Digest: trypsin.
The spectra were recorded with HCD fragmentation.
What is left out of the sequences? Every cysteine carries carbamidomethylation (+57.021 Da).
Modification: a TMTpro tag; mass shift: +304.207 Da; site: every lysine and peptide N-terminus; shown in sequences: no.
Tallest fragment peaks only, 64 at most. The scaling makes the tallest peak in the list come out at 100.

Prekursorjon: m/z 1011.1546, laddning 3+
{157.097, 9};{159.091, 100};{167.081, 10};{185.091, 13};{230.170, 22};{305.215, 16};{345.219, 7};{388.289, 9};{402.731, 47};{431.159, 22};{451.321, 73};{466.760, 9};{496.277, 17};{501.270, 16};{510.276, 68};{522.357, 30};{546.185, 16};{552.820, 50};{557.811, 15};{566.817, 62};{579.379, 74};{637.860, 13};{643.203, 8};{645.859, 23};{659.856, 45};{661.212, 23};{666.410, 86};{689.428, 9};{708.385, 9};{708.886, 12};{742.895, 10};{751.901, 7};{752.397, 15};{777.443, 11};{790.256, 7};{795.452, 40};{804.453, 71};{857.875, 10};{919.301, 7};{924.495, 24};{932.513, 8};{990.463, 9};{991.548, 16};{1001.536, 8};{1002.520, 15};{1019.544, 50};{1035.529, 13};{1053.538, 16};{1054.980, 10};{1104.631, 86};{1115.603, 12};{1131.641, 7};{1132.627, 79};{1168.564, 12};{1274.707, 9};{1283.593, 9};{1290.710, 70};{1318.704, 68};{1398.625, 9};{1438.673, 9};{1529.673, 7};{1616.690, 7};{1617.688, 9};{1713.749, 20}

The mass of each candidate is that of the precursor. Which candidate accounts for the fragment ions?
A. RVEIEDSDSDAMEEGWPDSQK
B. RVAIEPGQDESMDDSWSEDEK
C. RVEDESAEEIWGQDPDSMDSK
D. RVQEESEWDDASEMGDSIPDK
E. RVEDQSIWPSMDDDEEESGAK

Selected: E, RVEDQSIWPSMDDDEEESGAK. Match counts for b and y ions: 5 for A, 1 for B, 5 for C, 1 for D and 27 for E.

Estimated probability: 0.99
Assignments: 157.10 PS-28 internal; 159.09 imm. W; 167.08 PS-18 internal; 185.09 PS internal; 305.22 intact tag; 345.22 b3^2; 402.73 b4^2; 431.16 PSMD internal; 451.32 y1; 466.76 b5^2; 501.27 b6-18^2; 510.28 b6^2; 522.36 y2; 546.19 PSMDD internal; 557.81 b7-18^2; 566.82 b7^2; 579.38 y3; 659.86 b8^2; 661.21 PSMDDD internal; 666.41 y4; 689.43 b3; 708.39 b9^2; 708.89 b9^2 M+1; 742.90 b10-18^2; 751.90 b10^2; 777.44 y5-18; 795.45 y5; 804.45 b4; 924.50 y6; 932.51 b5; 991.55 a6; 1001.54 b6-18; 1002.52 b6-17; 1019.54 b6; 1035.53 y7-18; 1053.54 y7; 1104.63 a7; 1115.60 b7-17; 1132.63 b7; 1168.56 y8; 1283.59 y9; 1290.71 a8; 1318.70 b8; 1398.63 y10; 1529.67 y11; 1616.69 y12; 1617.69 y12 M+1; 1713.75 y13